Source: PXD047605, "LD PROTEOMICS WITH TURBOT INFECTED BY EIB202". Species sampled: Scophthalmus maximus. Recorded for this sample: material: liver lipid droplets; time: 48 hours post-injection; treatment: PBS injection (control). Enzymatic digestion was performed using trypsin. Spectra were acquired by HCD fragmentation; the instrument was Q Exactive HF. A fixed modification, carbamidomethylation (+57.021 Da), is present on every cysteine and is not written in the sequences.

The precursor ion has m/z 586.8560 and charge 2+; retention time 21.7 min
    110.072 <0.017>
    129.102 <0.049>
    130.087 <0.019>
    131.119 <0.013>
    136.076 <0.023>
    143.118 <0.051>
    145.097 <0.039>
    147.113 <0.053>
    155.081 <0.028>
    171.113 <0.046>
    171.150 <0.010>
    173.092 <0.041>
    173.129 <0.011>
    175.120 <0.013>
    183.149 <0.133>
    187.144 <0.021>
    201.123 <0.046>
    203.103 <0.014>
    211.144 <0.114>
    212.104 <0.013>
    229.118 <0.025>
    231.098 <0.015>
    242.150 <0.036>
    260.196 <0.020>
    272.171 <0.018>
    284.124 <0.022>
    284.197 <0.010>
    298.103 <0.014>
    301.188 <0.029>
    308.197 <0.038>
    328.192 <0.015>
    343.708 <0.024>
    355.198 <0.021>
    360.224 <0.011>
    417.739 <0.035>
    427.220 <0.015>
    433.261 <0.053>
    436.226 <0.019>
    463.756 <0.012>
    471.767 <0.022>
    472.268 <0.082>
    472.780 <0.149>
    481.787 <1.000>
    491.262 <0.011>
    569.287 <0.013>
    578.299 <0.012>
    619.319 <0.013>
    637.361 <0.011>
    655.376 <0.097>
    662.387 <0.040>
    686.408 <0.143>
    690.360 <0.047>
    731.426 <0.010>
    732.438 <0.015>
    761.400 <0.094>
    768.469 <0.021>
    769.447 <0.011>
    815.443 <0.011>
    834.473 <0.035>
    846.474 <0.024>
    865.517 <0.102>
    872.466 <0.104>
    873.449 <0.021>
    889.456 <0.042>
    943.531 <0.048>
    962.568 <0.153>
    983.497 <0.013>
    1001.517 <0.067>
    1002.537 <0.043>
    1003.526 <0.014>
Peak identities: y1 +K 147.113; y3 +PG 301.188; y6 +PEK 655.376; y6++ 328.192; y7 +L 768.469; y8 +P 865.517; y8++ 433.261; y9 +P 962.568; y9++ 481.787; b2 +PL 211.144; b3 +P 308.197; y1-H2O 129.102; y1-NH3 130.087; y6-H2O 637.361; y9-H2O++ 472.780; a2 183.149; int(PG) 155.081; int(PEK) 355.198; int(PPLPEK) 662.387
Likeliest peptide: PLPPLPEKPGK - high, 99%
PTMs: none | Monoisotopic mass: 1171.6965 Da | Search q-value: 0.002 | Observed mass: 1171.697 Da | Order not shown by the fragments: P1-L2, P6-K8, P9-G10